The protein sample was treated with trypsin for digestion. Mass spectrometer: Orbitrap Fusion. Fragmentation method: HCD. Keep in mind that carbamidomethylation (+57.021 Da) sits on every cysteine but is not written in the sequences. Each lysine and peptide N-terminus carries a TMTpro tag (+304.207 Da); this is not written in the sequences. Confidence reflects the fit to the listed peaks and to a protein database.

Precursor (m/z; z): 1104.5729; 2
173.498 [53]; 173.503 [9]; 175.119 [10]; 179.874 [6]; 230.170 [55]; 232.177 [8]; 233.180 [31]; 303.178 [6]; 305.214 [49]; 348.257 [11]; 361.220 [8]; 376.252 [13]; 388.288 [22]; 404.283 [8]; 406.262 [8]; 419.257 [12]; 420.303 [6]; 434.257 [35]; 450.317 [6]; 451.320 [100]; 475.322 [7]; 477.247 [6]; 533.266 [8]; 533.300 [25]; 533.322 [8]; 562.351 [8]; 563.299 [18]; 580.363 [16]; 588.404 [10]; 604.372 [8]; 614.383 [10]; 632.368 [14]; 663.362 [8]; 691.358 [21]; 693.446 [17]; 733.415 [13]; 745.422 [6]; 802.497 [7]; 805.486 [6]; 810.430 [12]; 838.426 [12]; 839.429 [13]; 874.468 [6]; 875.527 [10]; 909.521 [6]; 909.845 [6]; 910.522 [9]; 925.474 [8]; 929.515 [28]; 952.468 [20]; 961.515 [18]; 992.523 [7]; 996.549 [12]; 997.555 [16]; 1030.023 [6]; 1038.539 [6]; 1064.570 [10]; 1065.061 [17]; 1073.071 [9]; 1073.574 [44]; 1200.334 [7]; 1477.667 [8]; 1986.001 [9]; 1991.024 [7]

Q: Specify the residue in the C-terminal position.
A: K, that is, lysine.

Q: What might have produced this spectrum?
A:
1. EEQFNM[Oxidation]LSSELEK (firm)

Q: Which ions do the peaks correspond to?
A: y1 451.320 | tag ion 305.214 | b1 434.257 | b3 691.358 | b5 952.468 | b2 563.299 | y3 693.446 | y2 580.363 | b4+i 839.429 | b4 838.426 | y6 996.549 | a4 810.430 | a3 663.362 | y2-H2O 562.351 | a1 406.262 | y5 909.521
Another precursor seems to contribute: NNVTPDMMEEMYK, 2+, precursor 1105.54. Ions: b2 533.300 | y2 614.383 | b3 632.368 | b4 733.415 | y3 745.422 | y4 874.468 | y9 1477.667